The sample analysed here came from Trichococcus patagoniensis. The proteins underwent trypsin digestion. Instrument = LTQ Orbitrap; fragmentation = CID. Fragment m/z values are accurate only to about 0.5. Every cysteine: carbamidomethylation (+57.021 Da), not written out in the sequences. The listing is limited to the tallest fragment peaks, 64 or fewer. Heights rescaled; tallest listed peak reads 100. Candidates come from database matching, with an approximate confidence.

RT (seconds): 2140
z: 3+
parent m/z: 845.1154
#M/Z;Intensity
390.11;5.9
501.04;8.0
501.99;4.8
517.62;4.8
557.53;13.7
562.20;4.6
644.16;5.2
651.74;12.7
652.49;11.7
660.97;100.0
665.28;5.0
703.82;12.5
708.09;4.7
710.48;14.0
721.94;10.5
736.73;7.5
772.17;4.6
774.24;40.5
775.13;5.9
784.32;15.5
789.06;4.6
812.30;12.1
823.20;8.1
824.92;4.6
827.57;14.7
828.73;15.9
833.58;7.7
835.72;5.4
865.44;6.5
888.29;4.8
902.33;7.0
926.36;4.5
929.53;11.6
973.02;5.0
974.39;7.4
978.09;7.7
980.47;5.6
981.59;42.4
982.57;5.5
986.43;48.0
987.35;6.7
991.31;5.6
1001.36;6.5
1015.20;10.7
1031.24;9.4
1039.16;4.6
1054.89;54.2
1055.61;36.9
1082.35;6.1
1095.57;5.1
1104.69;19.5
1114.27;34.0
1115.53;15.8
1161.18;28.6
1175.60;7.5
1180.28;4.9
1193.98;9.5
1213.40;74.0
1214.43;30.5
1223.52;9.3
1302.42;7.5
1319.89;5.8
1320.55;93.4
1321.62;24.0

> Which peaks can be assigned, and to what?
y3 +NEK = 390.11; y5 +FK = 665.28; y7 +TV = 865.44; y8 +D = 980.47; y11 +GGE = 1223.52; y12 +P = 1320.55; y12^2 = 660.97; y13^2 +V = 710.48; y14^2 +Q = 774.24; y16^2 +FY = 929.53; y18^2 +HN = 1054.89; y19^2 +V = 1104.69; y20^2 +L = 1161.18; y21^3 +L = 812.30; b5 = 562.20; b7 +NF = 823.20; b9 +YQ = 1114.27; b9^2 = 557.53; b10 +V = 1213.40; b21^2 = 1193.98; y4-17 = 501.04; b13-18^2 or y18^3 = 703.82; b8 or y17^2 = 986.43; b10+i = 1214.43; y12+i = 1321.62

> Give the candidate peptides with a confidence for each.
VLLVHNFYQVPGGEDTVFKNEK
Certainty: 99%
Other candidates: none found

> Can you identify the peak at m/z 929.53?
m/z 929.53 is identified as y16^2, representing the last 16 residues (FYQVPGGEDTVFKNEK), charge 2+.

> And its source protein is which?
Glycosyltransferase involved in cell wall biosynthesis (C8U37_10237, A0A2T5IQ29), residues 9 to 30.

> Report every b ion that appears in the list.
b5, b7, b9, b10 and b21.

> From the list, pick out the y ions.
y3, y5, y7, y8, y11, y12, y13, y14, y16, y18, y19, y20 and y21.